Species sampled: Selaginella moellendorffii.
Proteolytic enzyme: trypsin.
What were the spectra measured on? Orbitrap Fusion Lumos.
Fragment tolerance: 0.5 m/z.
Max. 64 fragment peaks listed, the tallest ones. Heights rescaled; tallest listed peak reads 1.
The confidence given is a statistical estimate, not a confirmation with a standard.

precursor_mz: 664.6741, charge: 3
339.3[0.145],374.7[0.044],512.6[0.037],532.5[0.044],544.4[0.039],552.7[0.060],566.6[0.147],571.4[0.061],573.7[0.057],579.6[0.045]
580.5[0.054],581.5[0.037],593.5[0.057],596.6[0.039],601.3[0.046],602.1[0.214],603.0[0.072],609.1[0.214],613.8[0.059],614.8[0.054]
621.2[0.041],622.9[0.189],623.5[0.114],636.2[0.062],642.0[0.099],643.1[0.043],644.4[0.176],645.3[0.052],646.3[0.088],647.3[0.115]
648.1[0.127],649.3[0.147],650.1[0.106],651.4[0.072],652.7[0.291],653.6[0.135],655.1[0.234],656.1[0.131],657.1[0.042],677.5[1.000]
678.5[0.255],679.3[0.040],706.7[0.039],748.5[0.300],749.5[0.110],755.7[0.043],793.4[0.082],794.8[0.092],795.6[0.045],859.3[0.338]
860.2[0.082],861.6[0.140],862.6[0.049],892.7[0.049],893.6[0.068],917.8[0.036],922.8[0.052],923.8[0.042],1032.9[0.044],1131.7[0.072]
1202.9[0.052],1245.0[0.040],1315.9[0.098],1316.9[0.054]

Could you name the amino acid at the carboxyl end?
Arginine, written R.

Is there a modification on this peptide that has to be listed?
No modifications to list.

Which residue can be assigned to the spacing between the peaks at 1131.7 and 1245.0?
The gap comes to 113.3. The residue that fits is leucine or isoleucine (L/I), residue mass 113.1.

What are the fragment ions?
580.5	y4
677.5	y5 +P
748.5	y6 +A
861.6	y7 +L
794.8	y14++
859.3	y15++ +E
917.8	b8
1131.7	b10 +DV
566.6	b10++
1245.0	b11 +L
622.9	b11++
1315.9	b12 +A
544.4	b5-NH3
678.5	y5 iso1
749.5	y6 iso1
862.6	y7 iso1

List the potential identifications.
- FQEGVDKLDVLAPFEER, probability 99%

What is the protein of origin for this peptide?
Tripeptidyl-peptidase 2 (SELMODRAFT_74857, D8QMQ5), residues 652 to 668 (shared; other genes: 1).

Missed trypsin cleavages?
Cleavage was missed after K7, for a total of 1.

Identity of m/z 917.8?
m/z 917.8 is labelled b8, which refers to the first 8 residues (FQEGVDKL), charge 1+.

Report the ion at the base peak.
m/z: 677.5 | Ion: y5 | Description: the last 5 residues (PFEER), charge 1+